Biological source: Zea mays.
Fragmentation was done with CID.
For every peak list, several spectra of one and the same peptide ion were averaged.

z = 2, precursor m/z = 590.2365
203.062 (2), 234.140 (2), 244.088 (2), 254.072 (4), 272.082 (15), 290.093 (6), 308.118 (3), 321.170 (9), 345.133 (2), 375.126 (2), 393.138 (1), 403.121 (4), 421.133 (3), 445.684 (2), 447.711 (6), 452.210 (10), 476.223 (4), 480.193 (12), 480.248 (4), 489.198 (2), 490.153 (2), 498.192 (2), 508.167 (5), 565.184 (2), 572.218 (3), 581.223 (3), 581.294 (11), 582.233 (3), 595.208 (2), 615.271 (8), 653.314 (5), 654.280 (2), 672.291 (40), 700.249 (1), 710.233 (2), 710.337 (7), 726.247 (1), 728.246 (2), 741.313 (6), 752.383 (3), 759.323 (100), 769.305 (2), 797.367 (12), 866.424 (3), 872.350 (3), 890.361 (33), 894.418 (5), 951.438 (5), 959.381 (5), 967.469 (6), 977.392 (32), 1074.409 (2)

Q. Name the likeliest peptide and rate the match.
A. DSSMSGYMSSK
Conf.: almost certain, 99%
Lower-ranked matches: none

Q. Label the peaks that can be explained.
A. y2 234.140 | y3 321.170 | y4 452.210 | y5 615.271 | y6 672.291 | y7 759.323 | y8 890.361 | y8^2 445.684 | y9 977.392 | y9^2 489.198 | b2 203.062 | b3 290.093 | b4 421.133 | b5 508.167 | b6 565.184 | b7 728.246 | y6-H2O 654.280 | y7-H2O 741.313 | y8-H2O 872.350 | y9-H2O 959.381 | y9-H2O^2 480.193 | b3-H2O 272.082 | b4-H2O 403.121 | b5-H2O 490.153 | b7-H2O 710.233 | a4 393.138 | a7 700.249 | p-H2O^2 581.223 | internal-SGY 308.118

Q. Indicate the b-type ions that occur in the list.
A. b2, b3, b4, b5, b6 and b7.